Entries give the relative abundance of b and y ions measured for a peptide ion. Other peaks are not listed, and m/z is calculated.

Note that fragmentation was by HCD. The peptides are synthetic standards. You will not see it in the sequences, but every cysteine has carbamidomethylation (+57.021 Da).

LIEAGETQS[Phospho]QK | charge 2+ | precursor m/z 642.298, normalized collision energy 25
147.113(4) y1
227.175(74) b2
356.218(39) b3
427.255(16) b4
442.170(12) y3
484.277(6) b5
529.214(33) y9^2+
570.228(3) y4
585.756(15) y10^2+
613.319(9) b6
671.276(21) y5
800.319(7) y6
857.340(65) y7
928.377(65) y8
1057.420(100) y9

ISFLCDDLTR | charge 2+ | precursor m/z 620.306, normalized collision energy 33
175.119(13) y1
201.123(17) b2
276.167(4) y2
348.192(12) b3
389.251(16) y3
390.171(11) y6^2+
446.713(4) y7^2+
461.276(2) b4
504.278(32) y4
520.247(4) y8^2+
619.305(40) y5
779.335(100) y6
892.419(46) y7
1039.488(24) y8
1126.520(30) y9

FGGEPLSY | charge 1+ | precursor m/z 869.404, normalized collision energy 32
182.081(6) y1
205.097(10) b2
262.119(22) b3
269.113(37) y2
382.197(10) y3
391.161(28) b4
479.250(100) y4
488.214(12) b5
601.298(16) b6
608.293(1) y5
688.330(9) b7

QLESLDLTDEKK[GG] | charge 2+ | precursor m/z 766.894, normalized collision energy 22
242.150(35) b2
261.156(29) y1
371.193(22) b3
389.251(16) y2
458.225(6) b4
518.293(30) y3
571.309(10) b5
581.801(11) y9^2+
633.320(35) y4
646.322(16) y10^2+
686.336(17) b6
702.864(6) y11^2+
734.368(61) y5
799.420(11) b7
847.452(41) y6
962.479(100) y7
1015.494(5) b9
1075.563(30) y8
1144.537(7) b10
1162.595(55) y9
1272.632(8) b11
1291.638(57) y10
1404.722(5) y11

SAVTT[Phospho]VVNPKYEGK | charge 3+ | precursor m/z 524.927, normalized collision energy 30
147.113(13) y1
159.076(100) b2
204.134(33) y2
258.145(34) b3
333.177(6) y3
359.193(12) b4
361.198(10) y6^2+
418.219(20) y7^2+
467.753(37) y8^2+
496.240(16) y4
517.287(48) y9^2+
607.794(8) y10^2+
624.335(7) y5
658.318(52) y11^2+
707.853(43) y12^2+
721.388(67) y6
835.431(55) y7
934.499(49) y8
1033.568(10) y9

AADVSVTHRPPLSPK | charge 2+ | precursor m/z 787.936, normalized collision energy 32
143.081(12) b2
147.113(30) y1
244.166(65) y2
258.108(82) b3
331.198(33) y3
357.177(16) b4
444.209(16) b5
516.801(12) y9^2+
541.334(6) y5
566.335(7) y10^2+
609.851(43) y11^2+
622.841(9) b12^2+
638.387(100) y6
644.325(8) b7
659.385(77) y12^2+
666.357(31) b13^2+
716.899(22) y13^2+
752.418(10) y14^2+
781.384(6) b8
794.488(30) y7
931.547(55) y8
937.485(60) b9
1032.595(79) y9
1131.663(26) y10
1218.695(63) y11
1244.675(13) b12
1331.707(18) b13

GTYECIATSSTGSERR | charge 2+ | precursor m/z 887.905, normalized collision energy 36
159.076(7) b2
175.119(100) y1
322.140(13) b3
331.220(70) y2
451.182(51) b4
490.741(10) y9^2+
526.260(28) y10^2+
582.802(25) y11^2+
611.213(30) b5
662.817(96) y12^2+
705.364(10) y6
724.297(9) b6
727.339(34) y13^2+
792.396(9) y7
808.870(40) y14^2+
896.382(9) b8
980.476(34) y9
1051.513(69) y10
1164.597(10) y11

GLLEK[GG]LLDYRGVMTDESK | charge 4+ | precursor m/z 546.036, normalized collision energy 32
147.113(18) y1
171.113(32) b2
234.145(29) y2
284.197(11) b3
290.135(2) y5^2+
363.187(11) y3
413.239(7) b4
478.214(8) y4
579.262(17) y5
580.322(8) b9^2+
590.301(8) y14^3+
593.282(100) y10^2+
633.316(6) y15^3+
650.796(90) y11^2+
655.377(15) b5
671.010(26) y16^3+
707.338(77) y12^2+
710.303(6) y6
736.417(4) b12^2+
763.880(40) y13^2+
768.461(23) b6
884.949(27) y14^2+
949.470(12) y15^2+

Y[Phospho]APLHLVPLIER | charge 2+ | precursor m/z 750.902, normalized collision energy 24
175.119(11) y1
304.162(4) y2
412.127(7) b3
417.246(3) y3
488.801(26) y8^2+
525.211(6) b4
593.869(100) y10^2+
627.382(64) y5
629.388(4) y11^2+
662.270(22) b5
726.451(27) y6
775.354(20) b6
839.535(30) y7
874.422(56) b7
976.594(28) y8
1197.643(3) b10
1326.686(8) b11

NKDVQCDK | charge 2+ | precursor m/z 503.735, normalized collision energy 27
147.113(25) y1
243.145(13) b2
262.140(5) y2
358.172(13) b3
422.170(16) y3
446.713(31) y7^2+
457.241(9) b4
550.229(13) y4
649.297(32) y5
764.324(100) y6
860.357(8) b7

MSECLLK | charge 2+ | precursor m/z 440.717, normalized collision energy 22
147.113(8) y1
219.080(13) b2
260.197(4) y2
375.197(1) y6^2+
533.312(7) y4
621.237(2) b5
662.354(32) y5
734.321(1) b6
749.386(100) y6

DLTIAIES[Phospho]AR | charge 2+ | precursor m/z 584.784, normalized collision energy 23
175.119(3) y1
229.118(22) b2
246.156(5) y2
330.166(37) b3
413.154(5) y3
420.205(5) y7^2+
443.250(13) b4
470.729(19) y8^2+
514.287(20) b5
542.197(13) y4
627.371(3) b6
655.281(36) y5
726.318(100) y6
756.414(3) b7
839.402(33) y7
940.450(27) y8